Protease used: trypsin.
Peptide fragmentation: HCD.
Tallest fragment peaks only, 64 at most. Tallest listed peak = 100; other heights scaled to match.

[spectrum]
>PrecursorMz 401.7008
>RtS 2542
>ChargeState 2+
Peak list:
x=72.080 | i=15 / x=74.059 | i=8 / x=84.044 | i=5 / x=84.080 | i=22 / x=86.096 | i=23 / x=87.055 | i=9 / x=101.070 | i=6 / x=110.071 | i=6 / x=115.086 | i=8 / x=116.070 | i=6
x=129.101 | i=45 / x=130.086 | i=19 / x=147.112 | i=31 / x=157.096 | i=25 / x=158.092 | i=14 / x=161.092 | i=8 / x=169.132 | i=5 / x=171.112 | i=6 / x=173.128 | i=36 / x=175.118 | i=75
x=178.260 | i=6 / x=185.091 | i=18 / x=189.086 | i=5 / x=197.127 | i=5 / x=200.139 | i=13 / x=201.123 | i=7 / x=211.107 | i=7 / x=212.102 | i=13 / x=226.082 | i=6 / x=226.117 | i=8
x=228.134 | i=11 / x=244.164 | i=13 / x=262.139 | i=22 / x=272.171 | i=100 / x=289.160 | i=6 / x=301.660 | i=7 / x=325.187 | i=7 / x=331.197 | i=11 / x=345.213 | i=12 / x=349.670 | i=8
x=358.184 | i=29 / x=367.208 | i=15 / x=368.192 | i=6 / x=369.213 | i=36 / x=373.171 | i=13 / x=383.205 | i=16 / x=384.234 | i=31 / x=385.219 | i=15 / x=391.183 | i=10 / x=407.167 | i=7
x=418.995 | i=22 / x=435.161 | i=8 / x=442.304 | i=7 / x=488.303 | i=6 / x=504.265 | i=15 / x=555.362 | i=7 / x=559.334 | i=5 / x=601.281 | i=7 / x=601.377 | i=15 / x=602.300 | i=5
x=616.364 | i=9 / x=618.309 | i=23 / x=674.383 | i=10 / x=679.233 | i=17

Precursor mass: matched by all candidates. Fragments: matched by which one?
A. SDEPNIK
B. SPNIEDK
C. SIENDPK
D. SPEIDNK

Answer: B
The b and y ion matches total 2 for A, 7 for B, 4 for C and 4 for D.

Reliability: 99%
Labelled peaks:
ion	m/z
y1-H2O	129.101
y1	147.112
y6 2+	358.184
a2	157.096
y5	618.309
immonium L/I	86.096
y2	262.139
immonium K-NH3	84.080
y1-NH3	130.086
b2	185.091
y4	504.265
y3-H2O	373.171
y3	391.183
immonium N	87.055
y6-NH3 2+	349.670
y5-NH3	601.281
int(PNI)	325.187
immonium E-H2O	84.044